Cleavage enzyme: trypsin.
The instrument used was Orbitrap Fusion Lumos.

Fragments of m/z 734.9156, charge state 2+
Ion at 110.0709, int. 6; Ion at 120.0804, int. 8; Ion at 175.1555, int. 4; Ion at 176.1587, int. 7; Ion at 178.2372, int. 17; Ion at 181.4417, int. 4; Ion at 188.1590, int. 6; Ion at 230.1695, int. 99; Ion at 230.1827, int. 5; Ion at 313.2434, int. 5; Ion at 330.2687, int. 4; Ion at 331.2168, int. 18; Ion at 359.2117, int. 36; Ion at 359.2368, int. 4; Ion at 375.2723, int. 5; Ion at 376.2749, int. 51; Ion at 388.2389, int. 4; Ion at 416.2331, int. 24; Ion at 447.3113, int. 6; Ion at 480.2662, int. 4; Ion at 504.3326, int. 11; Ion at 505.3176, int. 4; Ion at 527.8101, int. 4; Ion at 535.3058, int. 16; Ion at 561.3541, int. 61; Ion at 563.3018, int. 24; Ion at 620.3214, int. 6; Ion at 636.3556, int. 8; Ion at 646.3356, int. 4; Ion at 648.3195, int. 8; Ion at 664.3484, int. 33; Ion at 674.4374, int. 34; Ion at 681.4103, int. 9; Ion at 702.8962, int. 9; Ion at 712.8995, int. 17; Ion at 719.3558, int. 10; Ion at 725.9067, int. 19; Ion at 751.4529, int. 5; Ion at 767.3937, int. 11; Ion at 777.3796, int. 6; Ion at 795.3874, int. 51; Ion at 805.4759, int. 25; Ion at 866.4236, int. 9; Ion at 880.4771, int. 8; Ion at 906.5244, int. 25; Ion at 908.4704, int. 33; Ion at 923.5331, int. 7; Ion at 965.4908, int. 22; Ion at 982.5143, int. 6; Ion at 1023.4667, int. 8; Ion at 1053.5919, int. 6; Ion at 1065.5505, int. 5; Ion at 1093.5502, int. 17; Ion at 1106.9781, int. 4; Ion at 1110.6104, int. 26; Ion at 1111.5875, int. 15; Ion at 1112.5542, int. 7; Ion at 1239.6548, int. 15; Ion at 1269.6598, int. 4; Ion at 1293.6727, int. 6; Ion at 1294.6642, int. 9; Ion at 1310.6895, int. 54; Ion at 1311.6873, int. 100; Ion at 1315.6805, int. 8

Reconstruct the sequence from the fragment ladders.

The neutral mass of the precursor (m/z 734.9156, 2+) is 1467.817 Da.

y series, C-terminal residue first, counted from water plus a proton (19.018):
y1 376.2749: +357.2571 = K(+229.16)
y2 504.3326: +128.0577 = Q
y3 561.3541: +57.0215 = G
y4 674.4374: +113.0833 = L/I
y5 805.4759: +131.0385 = M
y6 906.5244: +101.0485 = T
y7 1053.5919: +147.0675 = F
y8 1110.6104: +57.0185 = G
From the final y ion to the full peptide (MH+): 358.21 = E with the terminal +229.16

b ions: N-terminus first, starting mass one proton (1.007):
b1 359.2117: +358.2044 = E with the terminal +229.16
b2 416.2331: +57.0214 = G
b3 563.3018: +147.0687 = F
b4 664.3484: +101.0466 = T
b5 795.3874: +131.0390 = M
b6 908.4704: +113.0830 = L/I
b7 965.4908: +57.0204 = G
b8 1093.5502: +128.0594 = Q
Taking water and the last b ion from MH+ leaves 357.26 = K(+229.16)

(tmt)-EGFTMIGQK(tmt), calculated mass 1467.816 Da, is the peptide that was matched. The steps do not tell L from I, so the letters chosen there are not shown by the ladders.

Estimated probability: 0.99
Annotation:
m/z 120.0804: imm. F
m/z 230.1695: tag ion
m/z 331.2168: a1
m/z 359.2117: b1
m/z 376.2749: y1
m/z 388.2389: a2
m/z 416.2331: b2
m/z 504.3326: y2
m/z 535.3058: a3
m/z 561.3541: y3
m/z 563.3018: b3
m/z 636.3556: a4
m/z 646.3356: b4-H2O
m/z 664.3484: b4
m/z 674.4374: y4
m/z 725.9067: precursor-H2O++
m/z 767.3937: a5
m/z 777.3796: b5-H2O
m/z 795.3874: b5
m/z 805.4759: y5
m/z 880.4771: a6
m/z 906.5244: y6
m/z 908.4704: b6
m/z 965.4908: b7
m/z 1053.5919: y7
m/z 1065.5505: a8
m/z 1093.5502: b8
m/z 1110.6104: y8